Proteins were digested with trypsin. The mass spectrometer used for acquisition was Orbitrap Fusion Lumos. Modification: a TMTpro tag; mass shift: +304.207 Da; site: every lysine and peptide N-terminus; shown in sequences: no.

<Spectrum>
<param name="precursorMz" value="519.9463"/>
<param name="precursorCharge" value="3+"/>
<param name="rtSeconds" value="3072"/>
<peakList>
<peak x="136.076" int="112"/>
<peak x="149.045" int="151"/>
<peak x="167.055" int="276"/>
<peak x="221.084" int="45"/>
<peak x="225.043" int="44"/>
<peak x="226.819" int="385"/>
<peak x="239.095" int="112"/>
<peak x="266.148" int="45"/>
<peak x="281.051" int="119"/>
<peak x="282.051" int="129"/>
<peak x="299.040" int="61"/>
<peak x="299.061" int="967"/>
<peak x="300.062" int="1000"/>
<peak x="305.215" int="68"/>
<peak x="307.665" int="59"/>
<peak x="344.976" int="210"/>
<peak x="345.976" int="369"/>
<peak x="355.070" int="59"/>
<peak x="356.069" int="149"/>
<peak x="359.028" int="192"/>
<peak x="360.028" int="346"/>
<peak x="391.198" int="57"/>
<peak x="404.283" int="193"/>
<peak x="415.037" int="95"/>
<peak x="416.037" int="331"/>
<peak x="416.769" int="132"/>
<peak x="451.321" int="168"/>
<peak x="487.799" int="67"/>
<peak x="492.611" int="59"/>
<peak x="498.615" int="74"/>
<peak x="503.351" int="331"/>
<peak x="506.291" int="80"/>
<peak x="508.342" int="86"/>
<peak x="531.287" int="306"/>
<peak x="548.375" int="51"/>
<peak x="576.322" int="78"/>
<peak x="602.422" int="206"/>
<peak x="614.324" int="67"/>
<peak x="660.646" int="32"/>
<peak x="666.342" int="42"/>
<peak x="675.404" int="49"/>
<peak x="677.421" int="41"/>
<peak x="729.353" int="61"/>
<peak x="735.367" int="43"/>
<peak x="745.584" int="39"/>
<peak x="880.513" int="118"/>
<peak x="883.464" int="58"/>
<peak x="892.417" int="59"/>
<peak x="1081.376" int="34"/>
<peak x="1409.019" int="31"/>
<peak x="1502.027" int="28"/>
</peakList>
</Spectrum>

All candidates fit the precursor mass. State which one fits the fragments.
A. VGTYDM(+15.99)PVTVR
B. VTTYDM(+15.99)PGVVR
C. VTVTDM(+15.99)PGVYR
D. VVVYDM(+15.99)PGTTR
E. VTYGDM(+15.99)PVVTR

The answer is D, VVVYDM(+15.99)PGTTR.

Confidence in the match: 0.95
Peak identities:
- y(5), 531.287
- y(5)^2, 266.148
- b(1), 404.283
- b(2), 503.351
- b(3), 602.422
- b(5), 880.513
- y(6)-64, 614.324
- y(7)-64, 729.353
- y(8)-64, 892.417
- p-64^3, 498.615
- imm. Y, 136.076
- cleaved tag, 305.215